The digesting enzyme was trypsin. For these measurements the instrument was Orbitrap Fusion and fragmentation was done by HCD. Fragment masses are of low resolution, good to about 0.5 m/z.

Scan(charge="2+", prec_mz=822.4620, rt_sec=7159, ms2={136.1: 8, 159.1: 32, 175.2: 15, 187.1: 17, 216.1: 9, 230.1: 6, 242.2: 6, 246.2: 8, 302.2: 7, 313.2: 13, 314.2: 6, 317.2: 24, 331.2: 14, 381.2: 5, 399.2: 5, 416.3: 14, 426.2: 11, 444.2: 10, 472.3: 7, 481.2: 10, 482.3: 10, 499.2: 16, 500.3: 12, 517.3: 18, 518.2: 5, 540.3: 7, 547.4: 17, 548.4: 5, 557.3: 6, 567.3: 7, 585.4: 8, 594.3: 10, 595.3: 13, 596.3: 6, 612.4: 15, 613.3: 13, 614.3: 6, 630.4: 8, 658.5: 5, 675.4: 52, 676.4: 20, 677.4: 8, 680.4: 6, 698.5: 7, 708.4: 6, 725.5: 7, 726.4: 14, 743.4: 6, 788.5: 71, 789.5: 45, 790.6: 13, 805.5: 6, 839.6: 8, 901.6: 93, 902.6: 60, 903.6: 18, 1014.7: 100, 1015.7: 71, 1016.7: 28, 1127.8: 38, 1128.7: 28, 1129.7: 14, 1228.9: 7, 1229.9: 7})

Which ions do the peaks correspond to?
a2 159.1, y1 175.2, b2 187.1, y2 246.2, b3 302.2, y3 317.2, b4-NH3 399.2, b4 or y4 416.3, b5-H2O 499.2, b5 517.3, b5 M+1 518.2, y5 547.4, y5 M+1 548.4, b6-H2O 612.4, b6 630.4, y6-NH3 658.5, y6 675.4, y6 M+1 676.4, b7-H2O 725.5, b7-NH3 726.4, b7 743.4, y7 788.5, y7 M+1 789.5, b8-NH3 839.6, y8 901.6, y8 M+1 902.6, y9 1014.7, y9 M+1 1015.7, y10 1127.8, y10 M+1 1128.7

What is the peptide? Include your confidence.
SVDNTLLLIQMVAAR
Confidence: 0.99

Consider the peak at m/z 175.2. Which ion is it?
m/z 175.2, ion y1, the last residue (R), charge 1+.

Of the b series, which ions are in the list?
b2, b3, b5, b6 and b7.